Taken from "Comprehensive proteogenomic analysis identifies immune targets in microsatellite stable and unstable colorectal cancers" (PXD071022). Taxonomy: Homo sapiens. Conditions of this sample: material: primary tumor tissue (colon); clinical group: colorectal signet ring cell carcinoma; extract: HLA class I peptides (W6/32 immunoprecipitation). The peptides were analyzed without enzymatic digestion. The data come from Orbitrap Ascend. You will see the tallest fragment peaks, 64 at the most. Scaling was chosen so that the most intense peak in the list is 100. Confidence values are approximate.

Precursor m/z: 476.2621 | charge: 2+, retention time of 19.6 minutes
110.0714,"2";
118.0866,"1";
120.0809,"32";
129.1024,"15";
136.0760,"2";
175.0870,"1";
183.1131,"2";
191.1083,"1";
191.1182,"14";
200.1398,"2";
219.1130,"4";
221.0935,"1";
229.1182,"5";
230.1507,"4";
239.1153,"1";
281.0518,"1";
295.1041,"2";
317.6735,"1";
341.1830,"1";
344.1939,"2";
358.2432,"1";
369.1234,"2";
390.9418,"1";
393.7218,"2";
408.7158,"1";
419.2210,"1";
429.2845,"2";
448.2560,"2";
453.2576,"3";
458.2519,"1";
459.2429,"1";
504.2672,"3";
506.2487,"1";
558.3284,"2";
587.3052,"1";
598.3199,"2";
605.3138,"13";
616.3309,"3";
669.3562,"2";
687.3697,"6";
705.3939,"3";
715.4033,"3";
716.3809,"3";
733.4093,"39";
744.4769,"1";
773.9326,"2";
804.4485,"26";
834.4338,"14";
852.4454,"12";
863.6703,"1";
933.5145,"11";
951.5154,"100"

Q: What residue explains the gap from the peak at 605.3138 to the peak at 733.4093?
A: They sit 128.0955 apart, and that matches lysine (K) (residue mass 128.0950).

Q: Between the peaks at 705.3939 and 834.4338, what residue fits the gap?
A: The step is 129.0399; glutamate (E) has residue mass 129.0426 and matches it.

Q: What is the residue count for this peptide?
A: The peptide is 8 residues long.

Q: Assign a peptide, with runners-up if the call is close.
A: FAKTKEEV, almost certain, 99%

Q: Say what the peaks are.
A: 118.0866 -> y1, 120.0809 -> imm. F, 191.1182 -> a2, 200.1398 -> int(AK), 219.1130 -> b2, 229.1182 -> y2-H2O, 230.1507 -> int(KT), 344.1939 -> b6-H2O++, 358.2432 -> int(KTK), 393.7218 -> y7-H2O++, 408.7158 -> b7-H2O++, 429.2845 -> int(AKTK), 448.2560 -> b4, 504.2672 -> y4, 587.3052 -> y5-H2O, 605.3138 -> y5, 705.3939 -> b6, 715.4033 -> y6-H2O, 716.3809 -> y6-NH3, 733.4093 -> y6, 804.4485 -> y7, 834.4338 -> b7, 951.5154 -> parent